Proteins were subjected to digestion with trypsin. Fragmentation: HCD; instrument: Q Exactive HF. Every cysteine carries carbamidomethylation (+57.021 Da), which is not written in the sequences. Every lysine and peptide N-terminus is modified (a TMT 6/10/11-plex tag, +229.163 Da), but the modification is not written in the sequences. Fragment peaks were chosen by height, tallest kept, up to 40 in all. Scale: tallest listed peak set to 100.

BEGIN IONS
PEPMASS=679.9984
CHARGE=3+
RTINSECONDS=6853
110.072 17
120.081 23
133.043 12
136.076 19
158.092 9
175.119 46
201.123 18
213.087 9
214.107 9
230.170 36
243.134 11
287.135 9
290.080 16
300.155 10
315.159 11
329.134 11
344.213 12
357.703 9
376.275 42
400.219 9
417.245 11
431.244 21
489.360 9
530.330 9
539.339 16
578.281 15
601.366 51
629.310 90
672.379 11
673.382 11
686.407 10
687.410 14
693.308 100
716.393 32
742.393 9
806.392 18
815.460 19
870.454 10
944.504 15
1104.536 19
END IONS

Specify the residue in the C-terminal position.
R, arginine.

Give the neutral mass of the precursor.
2036.973 Da, where the mass equals 3 times (m/z − 1.00728).

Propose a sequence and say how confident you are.
NSM(+15.99)DIQCEVDALLER (0.99)

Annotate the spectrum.
m/z 133.043: imm(C(cam))
m/z 158.092: y1-NH3
m/z 175.119: y1
m/z 230.170: cleaved tag
m/z 243.134: internal LE
m/z 287.135: y2-NH3
m/z 290.080: internal CE
m/z 300.155: internal DAL
m/z 344.213: b1
m/z 400.219: y3-NH3
m/z 417.245: y3
m/z 431.244: b2
m/z 530.330: y4
m/z 578.281: b3
m/z 601.366: y5
m/z 629.310: b4-CH4SO
m/z 693.308: b4
m/z 716.393: y6
m/z 742.393: b5-CH4SO
m/z 806.392: b5
m/z 815.460: y7
m/z 870.454: b6-CH4SO
m/z 944.504: y8
m/z 1104.536: y9

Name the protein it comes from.
Kinesin-like protein KIF23 (KIF23, Q02241), residues 159 to 173.

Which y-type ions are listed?
y1, y3, y4, y5, y6, y7, y8 and y9.

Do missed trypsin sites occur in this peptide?
Zero missed sites.